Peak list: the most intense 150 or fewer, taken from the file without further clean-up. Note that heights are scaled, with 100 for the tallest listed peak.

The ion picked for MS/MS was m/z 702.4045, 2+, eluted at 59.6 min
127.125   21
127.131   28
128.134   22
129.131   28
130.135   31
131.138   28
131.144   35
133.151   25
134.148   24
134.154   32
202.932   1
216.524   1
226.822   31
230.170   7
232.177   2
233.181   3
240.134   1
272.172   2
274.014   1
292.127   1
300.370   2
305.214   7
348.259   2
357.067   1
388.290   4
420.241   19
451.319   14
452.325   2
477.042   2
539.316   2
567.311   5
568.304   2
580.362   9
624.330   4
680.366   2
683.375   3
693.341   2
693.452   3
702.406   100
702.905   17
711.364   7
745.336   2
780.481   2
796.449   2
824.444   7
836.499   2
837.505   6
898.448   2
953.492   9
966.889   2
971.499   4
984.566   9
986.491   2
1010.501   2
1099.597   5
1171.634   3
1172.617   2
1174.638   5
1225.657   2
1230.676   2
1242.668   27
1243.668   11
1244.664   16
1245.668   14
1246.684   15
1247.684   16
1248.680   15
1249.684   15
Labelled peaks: y1 at 451.319; y2 at 580.362; y3 at 693.452; y4 at 780.481; y5 at 837.505; y6 at 984.566; b1 at 420.241; b2 at 567.311; b3 at 624.330; b4 at 711.364; b5 at 824.444; b6 at 953.492; b4-H2O at 693.341; a2 at 539.316; a5 at 796.449; precursor^2+ at 702.406; FGS internal at 292.127; intact tag at 305.214; tag reporter at 127.125; tag reporter at 127.131; tag reporter at 128.134; tag reporter at 129.131; tag reporter at 130.135; tag reporter at 131.138; tag reporter at 131.144; tag reporter at 133.151; tag reporter at 134.148; tag reporter at 134.154; y1 isotope at 452.325; precursor^2+ isotope at 702.905
Leading candidate: (+304.21)-DFGSIEK(+304.21)
Match confidence: near certain
Formula: C51[13C]14H104N10[15N]4O19 | Calculated mass: 1402.7953 Da | Precursor mass error: -0.6 ppm | Intensity explained: 68% | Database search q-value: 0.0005 | Order not fixed by the main ion series: none

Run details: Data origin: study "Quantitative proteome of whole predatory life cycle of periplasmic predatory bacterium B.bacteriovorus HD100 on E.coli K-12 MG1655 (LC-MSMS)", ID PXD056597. The analysed material came from Bdellovibrio bacteriovorus HD100. Sample details: strain: HD100 and K-12 MG1655; material: cell pellet; genotype: wild type; medium: Ca/HEPES buffer. Proteolysis was carried out with trypsin. Note that the instrument was Orbitrap Fusion Lumos.